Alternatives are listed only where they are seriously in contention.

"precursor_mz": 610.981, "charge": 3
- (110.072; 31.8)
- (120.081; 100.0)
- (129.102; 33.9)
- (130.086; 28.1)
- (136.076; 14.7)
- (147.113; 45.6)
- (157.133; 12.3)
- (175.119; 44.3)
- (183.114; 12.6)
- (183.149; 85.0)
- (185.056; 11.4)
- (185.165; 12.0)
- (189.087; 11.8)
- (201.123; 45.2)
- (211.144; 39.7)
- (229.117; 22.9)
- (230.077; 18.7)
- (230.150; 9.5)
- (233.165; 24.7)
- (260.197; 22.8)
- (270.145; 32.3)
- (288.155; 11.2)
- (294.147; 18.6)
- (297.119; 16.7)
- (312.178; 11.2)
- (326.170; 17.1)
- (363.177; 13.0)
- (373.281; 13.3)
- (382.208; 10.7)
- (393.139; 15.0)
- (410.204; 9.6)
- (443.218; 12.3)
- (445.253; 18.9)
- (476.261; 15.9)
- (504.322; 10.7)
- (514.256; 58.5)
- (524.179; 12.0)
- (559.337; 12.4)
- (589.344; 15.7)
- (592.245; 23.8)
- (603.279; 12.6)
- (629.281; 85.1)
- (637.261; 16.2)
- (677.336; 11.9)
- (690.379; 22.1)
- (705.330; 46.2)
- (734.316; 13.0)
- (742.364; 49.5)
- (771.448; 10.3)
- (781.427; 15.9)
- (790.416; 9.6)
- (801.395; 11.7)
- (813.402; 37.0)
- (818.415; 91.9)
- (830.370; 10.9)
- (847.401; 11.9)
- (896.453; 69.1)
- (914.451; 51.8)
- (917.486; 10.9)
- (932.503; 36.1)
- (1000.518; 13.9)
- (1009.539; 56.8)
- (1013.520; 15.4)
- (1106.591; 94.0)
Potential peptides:
* DNPGHALIVTAIDAMHR 0.99
Mods: none
Monoisotopic mass: 1829.9207 Da
Bond coverage: 12 of 16
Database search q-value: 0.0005
From protein: TELO2-interacting protein 1 homolog isoform X1 (LOC118269859, A0A9R0ED42)
Residues: 225-241
Observed mass: 1829.921 Da
Assignments: 818.415 b8 | 629.281 y5 | 514.256 y4 | 914.451 y8 | 742.364 y6 | 705.330 b7 | 175.119 y1 | 813.402 y7 | 110.072 immonium H | 592.245 b6 | 230.077 b2 | 476.261 PGHAL internal | 589.344 PGHALI internal | 1013.520 y9 | 1000.518 b10-H2O | 363.177 y6-NH3^2 | 443.218 y3 | 677.336 a7 | 801.395 b8-NH3 | 312.178 y2 | 917.486 b9 | 790.416 a8

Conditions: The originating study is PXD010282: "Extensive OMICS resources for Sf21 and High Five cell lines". Species in the dataset: Spodoptera frugiperda and Trichoplusia ni. The proteins underwent trypsin digestion. Fragments with a clear isotope pattern were recalculated as singly charged ions.